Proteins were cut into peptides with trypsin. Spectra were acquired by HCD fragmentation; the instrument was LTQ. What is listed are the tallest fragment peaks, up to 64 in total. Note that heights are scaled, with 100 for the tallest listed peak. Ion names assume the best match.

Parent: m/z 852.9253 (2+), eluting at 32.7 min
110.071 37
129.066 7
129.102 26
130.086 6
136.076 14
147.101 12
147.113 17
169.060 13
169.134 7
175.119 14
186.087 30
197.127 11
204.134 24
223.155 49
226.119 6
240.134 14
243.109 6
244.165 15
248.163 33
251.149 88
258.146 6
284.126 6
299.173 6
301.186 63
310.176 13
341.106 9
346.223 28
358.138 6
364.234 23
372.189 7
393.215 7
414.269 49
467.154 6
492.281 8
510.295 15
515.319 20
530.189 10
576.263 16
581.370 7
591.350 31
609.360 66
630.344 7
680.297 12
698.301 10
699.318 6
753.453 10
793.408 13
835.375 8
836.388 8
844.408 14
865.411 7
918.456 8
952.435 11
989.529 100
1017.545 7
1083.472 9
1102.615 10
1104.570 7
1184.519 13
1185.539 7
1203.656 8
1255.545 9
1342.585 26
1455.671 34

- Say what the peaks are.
  147.113 = y1, 204.134 = y2, 414.269 = y4, 515.319 = y5, 630.344 = y6, 793.408 = y7, 989.529 = y9, 1102.615 = y10, 1203.656 = y11, 186.087 = b2, 243.109 = b3, 358.138 = b4, 129.102 = y1-H2O, 130.086 = y1-NH3, 169.060 = b2-NH3, 341.106 = b4-NH3, 698.301 = b8-H2O, 844.408 = precursor-NH3 2+, 576.263 = internal-PVYDT, 136.076 = imm Y

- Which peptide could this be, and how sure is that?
  GQGDGSTIPVYDTPIGK [0.99]

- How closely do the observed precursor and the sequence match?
  -0.3 ppm, based on a calculated m/z of 852.9256.

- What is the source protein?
  Nitrilase 1 (NIT1, P32961), residues 164 to 180; number of other genes with the same peptide: 9.